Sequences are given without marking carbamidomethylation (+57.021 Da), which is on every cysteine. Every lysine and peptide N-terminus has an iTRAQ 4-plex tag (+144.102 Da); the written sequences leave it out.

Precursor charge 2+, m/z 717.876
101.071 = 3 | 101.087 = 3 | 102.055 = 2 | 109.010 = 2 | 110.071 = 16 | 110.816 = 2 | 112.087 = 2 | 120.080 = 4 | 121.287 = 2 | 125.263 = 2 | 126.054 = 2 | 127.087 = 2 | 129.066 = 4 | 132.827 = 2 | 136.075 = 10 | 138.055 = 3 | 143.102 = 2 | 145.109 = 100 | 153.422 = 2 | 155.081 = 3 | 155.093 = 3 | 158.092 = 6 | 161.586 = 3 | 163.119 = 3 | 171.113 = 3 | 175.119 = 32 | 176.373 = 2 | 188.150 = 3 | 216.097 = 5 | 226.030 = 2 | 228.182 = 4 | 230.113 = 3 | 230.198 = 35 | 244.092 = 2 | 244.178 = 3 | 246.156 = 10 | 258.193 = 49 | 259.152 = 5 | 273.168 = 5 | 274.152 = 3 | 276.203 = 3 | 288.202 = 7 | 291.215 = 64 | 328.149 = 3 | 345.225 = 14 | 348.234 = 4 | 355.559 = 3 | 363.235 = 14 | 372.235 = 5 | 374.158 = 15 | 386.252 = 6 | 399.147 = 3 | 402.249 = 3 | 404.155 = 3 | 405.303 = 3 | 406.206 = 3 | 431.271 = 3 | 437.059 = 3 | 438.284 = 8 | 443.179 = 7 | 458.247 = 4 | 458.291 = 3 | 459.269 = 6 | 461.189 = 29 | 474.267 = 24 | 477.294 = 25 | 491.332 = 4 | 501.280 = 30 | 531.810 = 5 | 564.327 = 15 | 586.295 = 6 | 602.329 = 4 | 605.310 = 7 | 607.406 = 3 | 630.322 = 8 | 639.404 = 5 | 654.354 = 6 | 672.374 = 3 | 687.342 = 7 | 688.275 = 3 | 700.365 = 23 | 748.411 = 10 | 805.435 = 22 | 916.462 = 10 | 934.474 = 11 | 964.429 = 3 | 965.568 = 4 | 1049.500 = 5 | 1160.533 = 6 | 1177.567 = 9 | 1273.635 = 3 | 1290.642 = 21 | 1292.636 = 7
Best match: LQDEGPSSWK - 99%
Modified residues: only the fixed ones
Molecular formula: C58[13C]6H99N15[15N]2O20
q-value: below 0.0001
Residues whose order the peaks leave open: P6-S7
Marked peaks: cleaved tag 145.109, y1 291.215, b1 258.193, a1 230.198, b3 501.280, y2 477.294, y6 805.435, y3 564.327, y7 934.474, y5 748.411, y7-18 916.462, y9 1177.567, b4 630.322, b5 687.342, y9-17 1160.533, b2 386.252, y8 1049.500, a4 602.329, imm. Q 101.071, imm. E 102.055

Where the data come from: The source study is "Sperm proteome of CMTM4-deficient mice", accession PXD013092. Biological source: Mus musculus. Recorded for this sample: material: sperm; itraq mix: Cmtm4 knockout and wild type. For digestion, trypsin was used. Mass spectrometer: Q Exactive.